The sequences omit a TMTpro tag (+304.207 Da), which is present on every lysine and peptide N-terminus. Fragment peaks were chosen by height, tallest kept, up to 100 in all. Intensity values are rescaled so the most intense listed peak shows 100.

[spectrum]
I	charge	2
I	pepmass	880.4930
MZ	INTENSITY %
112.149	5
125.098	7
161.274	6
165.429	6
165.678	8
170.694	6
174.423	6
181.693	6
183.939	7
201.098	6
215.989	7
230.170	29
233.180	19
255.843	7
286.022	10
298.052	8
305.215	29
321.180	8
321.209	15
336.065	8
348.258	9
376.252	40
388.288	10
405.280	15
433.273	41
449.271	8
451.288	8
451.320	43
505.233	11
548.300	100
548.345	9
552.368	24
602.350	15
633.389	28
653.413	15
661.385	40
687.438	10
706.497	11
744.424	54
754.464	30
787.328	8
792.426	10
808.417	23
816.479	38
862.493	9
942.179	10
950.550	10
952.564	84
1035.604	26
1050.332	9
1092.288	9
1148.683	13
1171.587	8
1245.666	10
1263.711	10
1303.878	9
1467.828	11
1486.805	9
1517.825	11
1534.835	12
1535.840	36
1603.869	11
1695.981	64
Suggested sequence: QDIM[Oxidation]PTTTTK (prob. 99%)
Chemical formula: C63[13C]14H132N14[15N]4O25S
Theoretical neutral mass: 1758.9683 Da
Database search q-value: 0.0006
Protein: Stonin-2 (Ston2, Q8BZ60)
Residues: 626-635
Explained peaks:
* 305.215 = tag ion
* 405.280 = a1
* 433.273 = b1
* 451.320 = y1
* 548.300 = b2
* 552.368 = y2
* 633.389 = a3
* 653.413 = y3
* 661.385 = b3
* 744.424 = b4-CH4SO
* 754.464 = y4
* 808.417 = b4
* 952.564 = y6
* 1035.604 = y7-CH4SO
* 1148.683 = y8-CH4SO
* 1245.666 = b9-CH4SO
* 1263.711 = y9-CH4SO

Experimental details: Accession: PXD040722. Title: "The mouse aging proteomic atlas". The specimen is from Mus musculus. Sample conditions: strain: C57BL/6J; genotype: wild type; mixed in run: ages 6, 15, 24 and 30 months. Digestion: trypsin. Data acquired on Orbitrap Fusion Lumos.